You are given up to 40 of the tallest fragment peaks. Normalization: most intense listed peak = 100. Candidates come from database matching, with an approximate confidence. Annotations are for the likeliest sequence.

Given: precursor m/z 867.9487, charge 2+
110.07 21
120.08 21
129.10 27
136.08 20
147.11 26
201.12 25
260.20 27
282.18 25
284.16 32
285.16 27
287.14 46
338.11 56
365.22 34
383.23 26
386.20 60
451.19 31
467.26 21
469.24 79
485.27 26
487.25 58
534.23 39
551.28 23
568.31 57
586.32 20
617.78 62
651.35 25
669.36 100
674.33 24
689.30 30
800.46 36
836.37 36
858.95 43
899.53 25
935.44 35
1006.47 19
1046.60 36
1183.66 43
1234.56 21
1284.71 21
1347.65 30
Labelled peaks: 110.07 (H immonium) | 120.08 (F immonium) | 129.10 (y1-H2O) | 147.11 (y1) | 260.20 (y2) | 285.16 (int VAN) | 338.11 (b3) | 451.19 (b4) | 534.23 (b5-H2O) | 617.78 (b11^2) | 674.33 (b12^2) | 689.30 (b6) | 800.46 (y7) | 836.37 (b7) | 858.95 (parent-H2O^2) | 899.53 (y8) | 935.44 (b8) | 1006.47 (b9) | 1046.60 (y9) | 1183.66 (y10) | 1234.56 (b11) | 1284.71 (y11) | 1347.65 (b12)
First choice: [Formyl]-HGDLTHFVANNLQLK
How sure: fairly high, 90%
Modifications: formylation on the N-terminus
Molecular formula: C77H119N23O23
Theoretical neutral mass: 1733.8849 Da
Precursor error: -1.2 ppm
Matched intensity: 52%
Bond coverage: 11 of 14
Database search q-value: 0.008
Protein match: BLOC-1-related complex subunit 6 (Borcs6, Q9D6W8)
Residues: 215-229
Organism: Mus musculus
Neutral mass: 1733.883 Da
Order taken from the database: H1-D3

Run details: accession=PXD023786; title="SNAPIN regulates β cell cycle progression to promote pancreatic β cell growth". Source species: Mus musculus. The sample: strain: Min6; material: pancreatic beta cell line cells; treatment: anti-Flag pull-down; extract: Flag immunoprecipitation eluate. enzyme=trypsin. Instrument and fragmentation method: Orbitrap Fusion Lumos, HCD.